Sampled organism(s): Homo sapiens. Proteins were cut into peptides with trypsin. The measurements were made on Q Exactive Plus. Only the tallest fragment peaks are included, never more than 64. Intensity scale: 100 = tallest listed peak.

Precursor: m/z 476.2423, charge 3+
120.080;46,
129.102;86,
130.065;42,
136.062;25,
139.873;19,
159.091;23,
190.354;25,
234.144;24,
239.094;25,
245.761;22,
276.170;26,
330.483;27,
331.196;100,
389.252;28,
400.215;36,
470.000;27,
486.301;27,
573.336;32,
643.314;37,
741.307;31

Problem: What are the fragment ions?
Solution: 331.196: y(3); 129.102: y(1)-H2O; 120.080: imm F; 643.314: y(6)-H3PO4; 400.215: y(4)-H3PO4; 573.336: b(5); 389.252: b(3); 486.301: b(4); 276.170: b(2); 234.144: y(2); 159.091: imm W

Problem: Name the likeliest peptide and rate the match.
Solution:
1. FKIPSLGWS(+79.97)PSK - 99%

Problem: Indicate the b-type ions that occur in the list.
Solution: b2, b3, b4 and b5.

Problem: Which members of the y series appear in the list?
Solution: y2 and y3.

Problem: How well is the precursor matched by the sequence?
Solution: The theoretical m/z is 476.2425, which gives an error of -0.5 ppm.